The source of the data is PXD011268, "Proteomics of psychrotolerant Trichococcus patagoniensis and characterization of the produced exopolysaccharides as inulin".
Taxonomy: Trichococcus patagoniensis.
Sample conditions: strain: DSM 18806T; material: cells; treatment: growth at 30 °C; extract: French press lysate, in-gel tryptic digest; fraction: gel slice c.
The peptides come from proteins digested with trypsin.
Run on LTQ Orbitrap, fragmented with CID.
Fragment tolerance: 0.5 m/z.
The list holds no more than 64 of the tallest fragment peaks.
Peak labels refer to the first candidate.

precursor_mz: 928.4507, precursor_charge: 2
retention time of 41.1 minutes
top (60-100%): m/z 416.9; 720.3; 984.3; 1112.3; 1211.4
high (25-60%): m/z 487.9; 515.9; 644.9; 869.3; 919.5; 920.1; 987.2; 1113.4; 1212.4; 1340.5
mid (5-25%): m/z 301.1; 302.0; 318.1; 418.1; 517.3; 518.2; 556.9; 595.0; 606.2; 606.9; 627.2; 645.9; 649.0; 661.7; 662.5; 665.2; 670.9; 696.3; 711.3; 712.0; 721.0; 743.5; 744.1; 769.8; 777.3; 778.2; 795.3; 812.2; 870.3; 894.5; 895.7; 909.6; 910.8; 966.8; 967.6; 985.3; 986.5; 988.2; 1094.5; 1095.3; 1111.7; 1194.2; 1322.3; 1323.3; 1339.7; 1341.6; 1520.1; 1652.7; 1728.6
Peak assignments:
m/z 318.1: y3
m/z 665.2: y6
m/z 812.2: y7
m/z 869.3: y8
m/z 984.3: y9
m/z 1112.3: y10
m/z 1211.4: y11
m/z 606.2: y11++
m/z 1340.5: y12
m/z 670.9: y12++
m/z 302.0: b3
m/z 416.9: b4
m/z 515.9: b5
m/z 644.9: b6
m/z 744.1: b7
m/z 987.2: b9
m/z 769.8: b14++
m/z 1652.7: b15
m/z 301.1: y3-NH3
m/z 795.3: y7-NH3
m/z 1094.5: y10-H2O
m/z 1095.3: y10-NH3
m/z 661.7: y12-H2O++
m/z 627.2: b6-H2O
m/z 711.3: y13-H2O++ or b13-H2O++
m/z 720.3: y13++ or b13++
m/z 919.5: p-H2O++
m/z 418.1: b4 iso1
m/z 645.9: b6 iso1
m/z 870.3: y8 iso1
m/z 985.3: y9 iso1
m/z 988.2: b9 iso1
m/z 1113.4: y10 iso1
m/z 1212.4: y11 iso1
m/z 1341.6: y12 iso1
Assignment: FN(-17.03)GDVEVKDGFFTVNGK
Assignment confidence: 0.70
Alternatives: none